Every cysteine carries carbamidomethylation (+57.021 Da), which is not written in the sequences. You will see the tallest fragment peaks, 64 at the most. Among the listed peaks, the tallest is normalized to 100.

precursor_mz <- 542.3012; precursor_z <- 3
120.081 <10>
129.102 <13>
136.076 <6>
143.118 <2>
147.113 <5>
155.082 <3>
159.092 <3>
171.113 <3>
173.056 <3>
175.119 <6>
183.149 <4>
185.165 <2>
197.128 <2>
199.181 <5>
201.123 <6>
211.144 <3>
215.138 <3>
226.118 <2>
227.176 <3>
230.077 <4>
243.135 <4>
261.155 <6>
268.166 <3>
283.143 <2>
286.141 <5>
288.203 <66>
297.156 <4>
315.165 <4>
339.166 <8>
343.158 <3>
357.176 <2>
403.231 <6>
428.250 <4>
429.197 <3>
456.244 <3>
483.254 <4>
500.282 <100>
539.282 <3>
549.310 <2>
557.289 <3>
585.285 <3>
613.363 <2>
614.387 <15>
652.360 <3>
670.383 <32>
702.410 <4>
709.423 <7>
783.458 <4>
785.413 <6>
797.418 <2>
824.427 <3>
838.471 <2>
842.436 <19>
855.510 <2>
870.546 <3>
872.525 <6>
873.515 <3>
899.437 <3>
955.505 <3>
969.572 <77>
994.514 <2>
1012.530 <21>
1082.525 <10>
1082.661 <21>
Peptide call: IKGEIEIGDGLPDIR (prob. 0.98)
Molecular formula: C71H121N19O24
Calculated monoisotopic mass: 1623.8832 Da
Error: -0.9 ppm
Share of listed intensity explained: 57%
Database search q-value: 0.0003
Order not fixed by the main ion series: I1-E4, I5-E6
Marked peaks:
120.081 <10> [unknown]
129.102 <13> [unknown]
136.076 <6> [unknown]
143.118 <2> [internal IG-CO]
147.113 <5> [unknown]
155.082 <3> [unknown]
159.092 <3> [unknown]
171.113 <3> [internal IG]
173.056 <3> [internal GD]
175.119 <6> [y1]
183.149 <4> [internal LP-CO]
185.165 <2> [unknown]
197.128 <2> [unknown]
199.181 <5> [unknown]
201.123 <6> [unknown]
211.144 <3> [internal LP]
215.138 <3> [internal EI-CO]
226.118 <2> [unknown]
227.176 <3> [unknown]
230.077 <4> [internal GDG]
243.135 <4> [internal EI]
261.155 <6> [unknown]
268.166 <3> [internal GLP]
283.143 <2> [unknown]
286.141 <5> [internal IGD]
288.203 <66> [y2]
297.156 <4> [internal KGE-H2O]
315.165 <4> [internal KGE]
339.166 <8> [unknown]
343.158 <3> [unknown]
357.176 <2> [unknown]
403.231 <6> [y3]
428.250 <4> [b4]
429.197 <3> [internal GEIE]
456.244 <3> [unknown]
483.254 <4> [y4-NH3]
500.282 <100> [y4]
539.282 <3> [unknown]
549.310 <2> [unknown]
557.289 <3> [unknown]
585.285 <3> [unknown]
613.363 <2> [y5]
614.387 <15> [unknown]
652.360 <3> [b6-H2O]
670.383 <32> [b6]
702.410 <4> [unknown]
709.423 <7> [unknown]
783.458 <4> [b7]
785.413 <6> [y7]
797.418 <2> [unknown]
824.427 <3> [y8-H2O]
838.471 <2> [unknown]
842.436 <19> [y8]
855.510 <2> [unknown]
870.546 <3> [unknown]
872.525 <6> [unknown]
873.515 <3> [unknown]
899.437 <3> [unknown]
955.505 <3> [b9]
969.572 <77> [unknown]
994.514 <2> [b10-H2O]
1012.530 <21> [b10]
1082.525 <10> [unknown]
1082.661 <21> [unknown]

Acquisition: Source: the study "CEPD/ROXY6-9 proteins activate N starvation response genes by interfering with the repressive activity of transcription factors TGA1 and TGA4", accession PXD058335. The biological material was derived from Arabidopsis thaliana. Sample conditions: strain: Col-0; material: root; treatment: biotin 150 µM, 1 h; extract: streptavidin pull-down of biotinylated proteins. Proteolysis: trypsin. The spectra were recorded on Q Exactive HF. These are deconvoluted peaks, so an ion of higher charge, the precursor included, can appear at its 1+ m/z.